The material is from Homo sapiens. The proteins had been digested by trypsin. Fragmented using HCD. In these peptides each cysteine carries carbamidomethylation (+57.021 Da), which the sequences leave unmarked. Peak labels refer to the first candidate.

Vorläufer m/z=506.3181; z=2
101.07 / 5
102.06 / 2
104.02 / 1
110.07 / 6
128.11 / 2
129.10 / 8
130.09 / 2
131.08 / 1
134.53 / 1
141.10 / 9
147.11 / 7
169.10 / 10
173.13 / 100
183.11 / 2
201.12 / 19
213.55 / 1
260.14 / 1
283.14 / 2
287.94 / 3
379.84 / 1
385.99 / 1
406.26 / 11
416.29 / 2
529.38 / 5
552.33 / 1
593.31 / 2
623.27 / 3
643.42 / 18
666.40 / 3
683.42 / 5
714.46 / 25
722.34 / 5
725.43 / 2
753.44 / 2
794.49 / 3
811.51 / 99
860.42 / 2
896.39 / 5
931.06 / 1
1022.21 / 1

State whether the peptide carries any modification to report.
No modifications to list.

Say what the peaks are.
147.11	y1
529.38	y4
643.42	y5
714.46	y6
811.51	y7
406.26	y7^2+
201.12	b2
129.10	y1-H2O
130.09	y1-NH3
794.49	y7-NH3
183.11	b2-H2O
173.13	a2
141.10	PA-CO internal
169.10	PA internal
283.14	PAN internal
552.33	PANIR internal

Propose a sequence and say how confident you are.
1. TVPANIRLK [firm]

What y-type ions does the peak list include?
y1, y4, y5, y6 and y7.